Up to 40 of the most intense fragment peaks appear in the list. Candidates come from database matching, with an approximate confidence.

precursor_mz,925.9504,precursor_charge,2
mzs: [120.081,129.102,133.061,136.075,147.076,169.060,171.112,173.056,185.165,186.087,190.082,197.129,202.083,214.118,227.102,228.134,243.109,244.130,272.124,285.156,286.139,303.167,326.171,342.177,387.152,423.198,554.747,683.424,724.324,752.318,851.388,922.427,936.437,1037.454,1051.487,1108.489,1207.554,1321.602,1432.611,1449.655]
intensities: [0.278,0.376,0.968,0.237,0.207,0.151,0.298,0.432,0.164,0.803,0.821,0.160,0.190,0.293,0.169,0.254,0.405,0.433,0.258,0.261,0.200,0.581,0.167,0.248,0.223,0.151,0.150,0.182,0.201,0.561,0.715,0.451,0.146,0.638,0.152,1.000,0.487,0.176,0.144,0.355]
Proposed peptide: DGVDVEHVADAVNAGVLGN
Estimated confidence: 99%
Modified residues: none
Matched intensity: 81%
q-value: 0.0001
From protein: Uncharacterized protein (AFUA_4G09310, Q4WPH8)
Protein positions: 197-215
Order not shown by the fragments: D1-G2, V5-H7, A14-G15
Explained peaks:
y1 133.06
int. VA 171.11
b2 173.06
int. NA 186.09
y2 190.08
int. VN 214.12
int. AGV 228.13
int. NAG 243.11
a3 244.13
b3 272.12
y3-H2O 285.16
y3-NH3 286.14
y3 303.17
int. VNAG 342.18
b4 387.15
int. HVAD 423.20
b11++ 554.75
a7 724.32
b7 752.32
b8 851.39
b9 922.43
b10 1037.45
b11 1108.49
b12 1207.55
b13 1321.60
b15 1449.66

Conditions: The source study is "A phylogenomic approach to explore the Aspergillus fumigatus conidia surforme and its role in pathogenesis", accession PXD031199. Recorded for this sample: material: conidial surface peptides (trypsin shaving); medium: potato dextrose agar. The enzyme used for digestion was trypsin. Instrument used: Q Exactive HF.